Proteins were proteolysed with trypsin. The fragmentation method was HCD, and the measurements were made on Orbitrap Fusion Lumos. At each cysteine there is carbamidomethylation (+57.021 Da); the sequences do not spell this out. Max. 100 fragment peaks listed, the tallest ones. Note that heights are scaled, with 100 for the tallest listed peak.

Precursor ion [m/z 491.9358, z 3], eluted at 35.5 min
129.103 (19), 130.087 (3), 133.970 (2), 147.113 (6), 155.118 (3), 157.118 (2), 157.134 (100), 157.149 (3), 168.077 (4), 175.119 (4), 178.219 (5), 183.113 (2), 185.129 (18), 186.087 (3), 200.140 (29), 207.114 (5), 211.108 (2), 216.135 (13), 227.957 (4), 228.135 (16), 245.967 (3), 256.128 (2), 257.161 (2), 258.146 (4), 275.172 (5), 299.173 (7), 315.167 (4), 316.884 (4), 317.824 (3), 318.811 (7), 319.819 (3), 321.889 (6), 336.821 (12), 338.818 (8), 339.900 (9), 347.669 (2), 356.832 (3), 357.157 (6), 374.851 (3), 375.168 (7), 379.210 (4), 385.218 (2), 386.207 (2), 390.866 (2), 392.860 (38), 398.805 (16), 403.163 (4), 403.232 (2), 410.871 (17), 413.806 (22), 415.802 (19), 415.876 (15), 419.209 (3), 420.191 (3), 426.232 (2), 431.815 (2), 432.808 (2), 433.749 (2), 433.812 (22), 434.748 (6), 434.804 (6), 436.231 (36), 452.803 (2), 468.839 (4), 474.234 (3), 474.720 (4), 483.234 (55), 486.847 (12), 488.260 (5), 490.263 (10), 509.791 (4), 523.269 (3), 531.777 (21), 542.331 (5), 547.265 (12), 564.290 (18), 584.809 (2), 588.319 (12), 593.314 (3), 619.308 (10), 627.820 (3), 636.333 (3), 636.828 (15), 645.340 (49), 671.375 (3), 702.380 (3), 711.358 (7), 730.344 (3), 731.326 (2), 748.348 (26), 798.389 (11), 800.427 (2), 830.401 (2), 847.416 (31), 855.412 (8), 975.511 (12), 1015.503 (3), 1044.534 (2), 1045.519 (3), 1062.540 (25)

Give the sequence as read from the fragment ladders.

The precursor ion (m/z 491.9358, charge 3+) has a neutral mass of 1472.786 Da.

The y series goes from the C-terminus, and its starting value is water plus a proton (19.018):
y1 147.113: +128.095 = K
y2 275.172: +128.059 = Q
y3 403.232: +128.060 = Q
y4 490.263: +87.031 = S
y5 619.308: +129.045 = E
y6 748.348: +129.040 = E
y7 847.416: +99.068 = V
y8 975.511: +128.095 = K
y9 1062.540: +87.029 = S
Last y ion to MH+: 411.25 = a stretch that the mass alone does not identify

Starting from a proton (1.007), the b series reads from the N-terminus:
b2 185.129: +184.122 = maybe A + L/I; order not shown
b3 299.173: +114.044 = N

Joining the ladders at b 299.173 and y 1062.540: 113.09 = L/I

Result: [184.122]NLSKVEESQQK, incomplete where a mass is shown. L is written for L/I.

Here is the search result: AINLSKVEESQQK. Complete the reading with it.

- AI: calculated 184.121, observed 184.122
Its calculated mass is 1472.783 Da, and the precursor gives 1472.786.

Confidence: very high
Peak identities: y1 at 147.113, y2 at 275.172, y3 at 403.232, y4 at 490.263, y5 at 619.308, y6 at 748.348, y7 at 847.416, y8 at 975.511, y8++ at 488.260, y9 at 1062.540, y9++ at 531.777, y10++ at 588.319, y11++ at 645.340, b2 at 185.129, b3 at 299.173, y1-H2O at 129.103, y1-NH3 at 130.087, y2-H2O at 257.161, y2-NH3 at 258.146, y3-H2O at 385.218, y3-NH3 at 386.207, y6-H2O at 730.344, y6-NH3 at 731.326, y9-H2O at 1044.534, y9-NH3 at 1045.519, y11-H2O++ at 636.333, y11-NH3++ at 636.828, a2 at 157.134, internal-NLS at 315.167
Probably co-isolated: QGSFQGGFR, charge 2, m/z 492.24; its peaks: y1 at 175.119, b2 at 186.087, y3 at 379.210, b4 at 420.191, y4 at 436.231, y5 at 564.290, y6 at 711.358, y7 at 798.389, y8 at 855.412